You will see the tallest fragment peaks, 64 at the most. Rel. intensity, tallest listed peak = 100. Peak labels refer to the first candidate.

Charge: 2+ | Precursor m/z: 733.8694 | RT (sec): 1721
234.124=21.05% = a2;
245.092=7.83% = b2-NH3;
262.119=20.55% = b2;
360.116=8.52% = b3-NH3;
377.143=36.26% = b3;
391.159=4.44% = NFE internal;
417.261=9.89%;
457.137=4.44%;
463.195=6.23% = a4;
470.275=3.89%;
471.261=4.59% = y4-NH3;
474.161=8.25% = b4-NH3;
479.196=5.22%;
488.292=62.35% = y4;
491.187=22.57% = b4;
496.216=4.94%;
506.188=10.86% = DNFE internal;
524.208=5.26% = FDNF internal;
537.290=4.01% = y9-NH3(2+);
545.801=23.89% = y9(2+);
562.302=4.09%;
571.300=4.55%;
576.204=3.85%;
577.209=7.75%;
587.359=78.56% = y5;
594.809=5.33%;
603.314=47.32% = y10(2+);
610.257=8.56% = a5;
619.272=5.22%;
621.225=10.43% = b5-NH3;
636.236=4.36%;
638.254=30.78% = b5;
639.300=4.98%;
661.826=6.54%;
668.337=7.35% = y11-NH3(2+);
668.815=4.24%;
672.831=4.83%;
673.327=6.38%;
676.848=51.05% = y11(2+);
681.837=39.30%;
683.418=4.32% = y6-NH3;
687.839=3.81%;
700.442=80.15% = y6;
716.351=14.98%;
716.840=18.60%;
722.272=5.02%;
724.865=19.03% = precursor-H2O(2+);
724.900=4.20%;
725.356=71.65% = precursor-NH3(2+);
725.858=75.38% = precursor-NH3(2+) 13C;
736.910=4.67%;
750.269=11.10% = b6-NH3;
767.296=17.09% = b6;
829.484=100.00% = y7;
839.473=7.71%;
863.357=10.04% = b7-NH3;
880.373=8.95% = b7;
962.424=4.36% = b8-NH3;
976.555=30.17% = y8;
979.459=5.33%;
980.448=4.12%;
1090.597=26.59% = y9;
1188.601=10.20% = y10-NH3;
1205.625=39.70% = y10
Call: NFDNFELVANKR
Match confidence: secure
Modified residues: none; Calculated monoisotopic mass: 1465.7314 Da; Bonds covered: 8 of 11; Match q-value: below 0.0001; Measured neutral mass: 1465.724 Da

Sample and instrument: Biological source: Flavobacterium sp. F52. The digest was prepared with trypsin. MS instrument: Orbitrap Fusion.